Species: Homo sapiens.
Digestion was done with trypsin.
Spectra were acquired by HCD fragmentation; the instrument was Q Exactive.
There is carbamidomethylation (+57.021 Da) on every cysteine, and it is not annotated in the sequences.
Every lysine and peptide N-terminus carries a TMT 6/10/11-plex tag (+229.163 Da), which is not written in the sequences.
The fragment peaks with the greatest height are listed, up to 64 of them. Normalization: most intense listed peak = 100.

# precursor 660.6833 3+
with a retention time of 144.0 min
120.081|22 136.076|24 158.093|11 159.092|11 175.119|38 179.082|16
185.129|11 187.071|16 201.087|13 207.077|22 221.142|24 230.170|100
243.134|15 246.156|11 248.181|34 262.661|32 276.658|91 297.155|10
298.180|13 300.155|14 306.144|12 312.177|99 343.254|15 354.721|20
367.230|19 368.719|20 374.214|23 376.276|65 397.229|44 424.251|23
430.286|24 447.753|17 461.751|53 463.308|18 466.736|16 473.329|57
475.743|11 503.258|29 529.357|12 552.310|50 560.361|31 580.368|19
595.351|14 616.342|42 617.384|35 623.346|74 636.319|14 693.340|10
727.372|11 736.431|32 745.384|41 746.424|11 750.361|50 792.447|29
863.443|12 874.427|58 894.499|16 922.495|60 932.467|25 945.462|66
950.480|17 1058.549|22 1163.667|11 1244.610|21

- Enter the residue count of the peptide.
  The peptide has 16 residues.

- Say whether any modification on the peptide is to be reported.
  Yes, it is modified: deamidation on Q11.

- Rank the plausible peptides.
  HGQALGELAEQ[+0.9840]LEQAR - secure, 99%

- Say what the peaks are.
  158.093,y1-NH3
175.119,y1
185.129,AL internal
187.071,GE internal
201.087,AE internal
230.170,cleaved tag
243.134,EL internal
246.156,y2
276.658,b3++
300.155,LGE internal
312.177,b4++
367.230,b1
368.719,b5++
374.214,y3
397.229,b6++
424.251,b2
461.751,b7++
503.258,y4
552.310,b3
595.351,a4
616.342,y5
623.346,b4
727.372,y6-H2O
736.431,b5
745.384,y6
874.427,y7
894.499,a7
922.495,b7
945.462,y8
1058.549,y9
1244.610,y11

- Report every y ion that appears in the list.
  y1, y2, y3, y4, y5, y6, y7, y8, y9 and y11.